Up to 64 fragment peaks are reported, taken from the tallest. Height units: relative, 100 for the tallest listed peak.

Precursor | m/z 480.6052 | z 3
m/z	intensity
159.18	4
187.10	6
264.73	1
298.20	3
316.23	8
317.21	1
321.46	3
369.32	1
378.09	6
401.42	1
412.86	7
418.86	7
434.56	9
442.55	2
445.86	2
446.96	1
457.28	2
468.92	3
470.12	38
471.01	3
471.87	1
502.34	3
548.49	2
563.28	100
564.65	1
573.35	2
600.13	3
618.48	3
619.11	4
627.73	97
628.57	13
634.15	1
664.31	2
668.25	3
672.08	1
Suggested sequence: DAEWALLIGAKPR
Estimated confidence: 0.99
Modifications: none
Elemental formula: C66H106N18O18
Calculated monoisotopic mass: 1438.7932 Da
Precursor mass error: +0.4 ppm
Intensity explained: 80%
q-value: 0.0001
Order not fixed by the main ion series: D1-A2, I8-R13
Annotation: 187.10 -> b2+; 298.20 -> b3-H2O+; 316.23 -> b3+; 321.46 -> y6++; 378.09 -> y7++; 434.56 -> y8++; 470.12 -> y9++; 502.34 -> b4+; 563.28 -> y10++; 618.48 -> y11-H2O++; 627.73 -> y11++

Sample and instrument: The specimen is from Selaginella moellendorffii. Recorded for this sample: run type: fraction series; material: green tissue; extract: native protein extract, size exclusion chromatography; fraction: SEC fraction 26. The sample was digested using trypsin. Mass spectrometer: Orbitrap Fusion Lumos. The fragment scans are low resolution (about ±0.5 m/z).